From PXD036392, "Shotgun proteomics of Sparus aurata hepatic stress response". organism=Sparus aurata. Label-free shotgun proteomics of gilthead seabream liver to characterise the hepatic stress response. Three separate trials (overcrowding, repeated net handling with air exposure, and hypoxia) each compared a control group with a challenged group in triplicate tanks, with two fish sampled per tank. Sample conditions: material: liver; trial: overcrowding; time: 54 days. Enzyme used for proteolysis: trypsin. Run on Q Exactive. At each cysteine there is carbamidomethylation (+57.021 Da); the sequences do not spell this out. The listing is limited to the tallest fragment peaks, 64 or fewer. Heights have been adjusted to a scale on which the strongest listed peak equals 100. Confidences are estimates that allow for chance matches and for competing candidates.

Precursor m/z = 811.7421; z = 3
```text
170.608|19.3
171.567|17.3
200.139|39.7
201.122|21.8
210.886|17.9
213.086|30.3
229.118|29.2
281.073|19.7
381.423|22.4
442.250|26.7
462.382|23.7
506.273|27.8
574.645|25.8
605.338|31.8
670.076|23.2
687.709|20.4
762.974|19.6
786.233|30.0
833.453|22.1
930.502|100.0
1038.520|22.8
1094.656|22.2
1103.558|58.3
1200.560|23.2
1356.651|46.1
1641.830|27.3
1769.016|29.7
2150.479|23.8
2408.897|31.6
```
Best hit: VEEMLSRPEEVGFPDLVTVMR
Confidence in the match: probable
Mods: none
Calculated mass: 2432.2080 Da
Error: -1.4 ppm
Matched intensity: 38%
Cleavages seen: 8 of 20
Protein: Protein phosphatase 1B (PPM1B, A0A671XXE4)
Organism: Sparus aurata
Observed mass: 2432.204 Da
Order taken from the database: V1-E2, M4-E10, V11-G12, D15-L16, T18-R21
What each peak is:
506.273,y4
605.338,y5 +V
833.453,y7 +DL
930.502,y8 +P
1038.520,y18²⁺
229.118,b2 +VE
1200.560,b10
1356.651,b12 +VG
201.122,a2